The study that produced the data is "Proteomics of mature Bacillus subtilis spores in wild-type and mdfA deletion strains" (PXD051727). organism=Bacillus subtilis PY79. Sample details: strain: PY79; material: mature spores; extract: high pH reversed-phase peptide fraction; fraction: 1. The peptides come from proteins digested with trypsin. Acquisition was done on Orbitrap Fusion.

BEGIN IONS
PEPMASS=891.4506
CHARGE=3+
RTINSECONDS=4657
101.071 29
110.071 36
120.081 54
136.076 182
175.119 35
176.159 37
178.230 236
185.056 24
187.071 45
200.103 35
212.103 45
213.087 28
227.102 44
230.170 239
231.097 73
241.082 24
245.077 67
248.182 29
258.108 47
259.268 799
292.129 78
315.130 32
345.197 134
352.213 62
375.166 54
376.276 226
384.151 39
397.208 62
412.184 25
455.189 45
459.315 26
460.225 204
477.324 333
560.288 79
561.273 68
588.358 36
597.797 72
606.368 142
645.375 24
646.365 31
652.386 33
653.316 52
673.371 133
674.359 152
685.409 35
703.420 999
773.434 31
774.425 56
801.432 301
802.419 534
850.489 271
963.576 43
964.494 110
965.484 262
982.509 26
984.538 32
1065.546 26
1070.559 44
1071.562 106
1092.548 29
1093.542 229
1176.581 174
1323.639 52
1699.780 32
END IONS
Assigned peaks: y1 +K[+229.1629] 376.276 | y2 +T 477.324 | y3 +E 606.368 | y4 +P 703.420 | y4++ 352.213 | y5 +F 850.489 | y6 +L 963.576 | b1 +[+229.1629]-D 345.197 | b2 +N[+0.9840] 460.225 | b3 +T 561.273 | b4 +L 674.359 | b5 +Q 802.419 | b6 +Y 965.484 | b7 +Q 1093.542 | b9 +TE 1323.639 | y2-H2O 459.315 | y3-H2O 588.358 | y4-H2O 685.409 | b8-H2O 1176.581 | a4 646.365 | a5 774.425 | a7 1065.546 | internal AD 187.071 | internal TE-H2O 213.087 | internal PE 227.102 | internal TE 231.097 | internal DE 245.077 | internal AAD 258.108 | internal QY 292.129 | imm. Q 101.071 | imm. F 120.081 | imm. Y 136.076 | intact tag 230.170
Leading candidate: [+229.1629]-DN[+0.9840]TLQYQTEAADELFPETK[+229.1629]
Reliability: 98%
Modifications: a TMT 6/10/11-plex tag on the N-terminus, deamidation on N2 and a TMT 6/10/11-plex tag on K19
Elemental formula: C112[13C]8H184N24[15N]2O42
Calculated mass: 2671.3271 Da
Error: +1.1 ppm
Share of listed intensity explained: 65%
Cleavages seen: 14 of 18
Protein: Uncharacterized membrane protein YndM (yndM, O31816)
Protein positions: 156-174
Species: Bacillus subtilis
Stretches of unproven order: T8-E9, A10-E13